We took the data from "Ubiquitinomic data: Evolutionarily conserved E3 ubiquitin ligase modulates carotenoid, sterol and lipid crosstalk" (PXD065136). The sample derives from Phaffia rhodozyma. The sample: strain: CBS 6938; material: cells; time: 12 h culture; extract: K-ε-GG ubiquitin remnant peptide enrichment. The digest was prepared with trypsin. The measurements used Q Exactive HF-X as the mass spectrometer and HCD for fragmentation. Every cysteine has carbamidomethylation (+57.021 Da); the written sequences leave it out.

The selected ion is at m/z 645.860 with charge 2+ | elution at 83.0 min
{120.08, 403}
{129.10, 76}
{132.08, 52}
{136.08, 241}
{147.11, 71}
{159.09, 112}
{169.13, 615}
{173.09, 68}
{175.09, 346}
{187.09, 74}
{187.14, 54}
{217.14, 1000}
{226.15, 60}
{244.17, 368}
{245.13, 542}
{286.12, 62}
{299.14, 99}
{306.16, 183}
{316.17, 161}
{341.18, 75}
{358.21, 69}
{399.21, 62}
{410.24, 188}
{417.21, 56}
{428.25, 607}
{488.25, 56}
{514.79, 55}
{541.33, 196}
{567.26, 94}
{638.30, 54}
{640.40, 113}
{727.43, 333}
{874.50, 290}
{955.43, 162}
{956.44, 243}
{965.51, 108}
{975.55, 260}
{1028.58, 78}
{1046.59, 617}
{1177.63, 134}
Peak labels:
147.11 → y1 +K
244.17 → y2 +P
428.25 → y4 +PS
541.33 → y5 +L
640.40 → y6 +V
727.43 → y7 +S
874.50 → y8 +F
975.55 → y9 +T
1046.59 → y10 +A
1177.63 → y11 +M
245.13 → b2 +IM
316.17 → b3 +A
417.21 → b4 +T
129.10 → y1-18
226.15 → y2-18
410.24 → y4-18
1028.58 → y10-18
514.79 → y10-18^2
399.21 → b4-18
217.14 → a2
173.09 → int(AT)
120.08 → immonium F
Matches:
1. IMATFSVLPSPK 0.99
Monoisotopic mass: 1289.7053 Da; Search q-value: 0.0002; From protein: Tubulin beta chain (A0A0F7SSR5); Location: 183-194; Species: Phaffia rhodozyma; Measured neutral mass: 1289.705 Da; Order not shown by the fragments: P9-S10